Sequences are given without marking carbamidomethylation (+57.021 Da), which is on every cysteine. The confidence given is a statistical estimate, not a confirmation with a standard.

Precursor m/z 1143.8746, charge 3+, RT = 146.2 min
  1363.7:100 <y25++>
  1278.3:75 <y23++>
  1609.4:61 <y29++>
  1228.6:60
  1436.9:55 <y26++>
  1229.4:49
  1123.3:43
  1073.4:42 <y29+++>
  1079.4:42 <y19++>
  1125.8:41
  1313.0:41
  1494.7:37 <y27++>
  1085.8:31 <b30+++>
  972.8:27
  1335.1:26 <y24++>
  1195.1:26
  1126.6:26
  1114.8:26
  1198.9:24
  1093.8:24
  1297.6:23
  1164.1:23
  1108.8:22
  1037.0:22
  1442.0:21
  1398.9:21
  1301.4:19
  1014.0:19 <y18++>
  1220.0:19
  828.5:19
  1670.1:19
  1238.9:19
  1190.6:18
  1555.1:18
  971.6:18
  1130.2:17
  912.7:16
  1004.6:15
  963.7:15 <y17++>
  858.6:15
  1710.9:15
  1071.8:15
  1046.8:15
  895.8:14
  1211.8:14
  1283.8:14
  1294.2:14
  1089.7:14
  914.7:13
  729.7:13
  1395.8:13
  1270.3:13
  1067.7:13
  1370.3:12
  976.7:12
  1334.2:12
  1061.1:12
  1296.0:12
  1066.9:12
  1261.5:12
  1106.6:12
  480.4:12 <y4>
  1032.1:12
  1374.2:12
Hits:
#1 VLNDDFGLVEGLMTTIHAYTGDQN[+0.9840]TQDAPHR (45%)
#2 VLNDDFGLVEGLMTTIHAYTGDQNTQ[+0.9840]DAPHR (20%)
#3 VLNDDFGLVEGLMTTIHAYTGDQ[+0.9840]NTQDAPHR (20%)
The peaks do not settle the modification site.
Precursor neutral mass: 3428.602 Da

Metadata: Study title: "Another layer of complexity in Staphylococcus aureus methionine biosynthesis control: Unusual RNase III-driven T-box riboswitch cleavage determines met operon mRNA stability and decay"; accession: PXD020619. The origin of the sample is Staphylococcus aureus subsp. aureus str. Newman. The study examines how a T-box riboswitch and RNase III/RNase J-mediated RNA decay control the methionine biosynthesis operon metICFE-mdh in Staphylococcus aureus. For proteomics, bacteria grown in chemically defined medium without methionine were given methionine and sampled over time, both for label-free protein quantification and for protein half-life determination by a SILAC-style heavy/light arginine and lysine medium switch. The digestion used trypsin. Fragmentation = CID. MS2 resolution: low (0.5 m/z tolerance).